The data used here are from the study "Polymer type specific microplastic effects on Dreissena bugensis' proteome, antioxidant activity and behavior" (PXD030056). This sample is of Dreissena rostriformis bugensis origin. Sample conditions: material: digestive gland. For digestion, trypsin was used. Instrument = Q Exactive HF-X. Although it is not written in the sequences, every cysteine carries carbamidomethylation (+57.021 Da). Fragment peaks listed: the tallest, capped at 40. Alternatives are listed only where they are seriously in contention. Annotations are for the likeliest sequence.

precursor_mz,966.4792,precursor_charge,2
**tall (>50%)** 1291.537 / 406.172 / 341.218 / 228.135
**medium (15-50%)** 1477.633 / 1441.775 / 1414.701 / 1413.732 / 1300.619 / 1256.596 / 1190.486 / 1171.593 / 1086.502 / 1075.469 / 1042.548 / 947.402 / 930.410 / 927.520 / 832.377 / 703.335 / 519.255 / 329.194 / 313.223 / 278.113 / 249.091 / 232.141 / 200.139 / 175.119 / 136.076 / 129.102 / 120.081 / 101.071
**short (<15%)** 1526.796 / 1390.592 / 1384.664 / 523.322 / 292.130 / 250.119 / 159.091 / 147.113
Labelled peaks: 175.119 y1 +R, 329.194 y3 +GP, 927.520 y9, 1042.548 y10 +D, 1171.593 y11 +E, 1300.619 y12 +E, 1413.732 y13 +L, 1526.796 y14 +I, 278.113 b2 +NY, 406.172 b3 +Q, 519.255 b4 +I, 250.119 a2, 101.071 immonium Q, 136.076 immonium Y
Matches:
#1 NYQILEEDGSLVEIGPR, strong, 90%
Mods: none
Elemental formula: C84H134N22O30
Explained intensity: 30%
Cleavages seen: 9 of 16
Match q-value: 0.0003
Protein match: Ribosome biogenesis protein BRX1 homolog (DPMN_091572, A0A9D4L2C0)
Order taken from the database: N1-Y2, G9-I14, G15-P16
Likely also present: NLLLSVTDGADELDENGR, 2+, precursor 965.97. Ions: 228.135 b2, 232.141 y2, 341.218 b3, 703.335 y6, 832.377 y7, 947.402 y8, 1075.469 y10, 1190.486 y11, 1291.537 y12, 1477.633 y14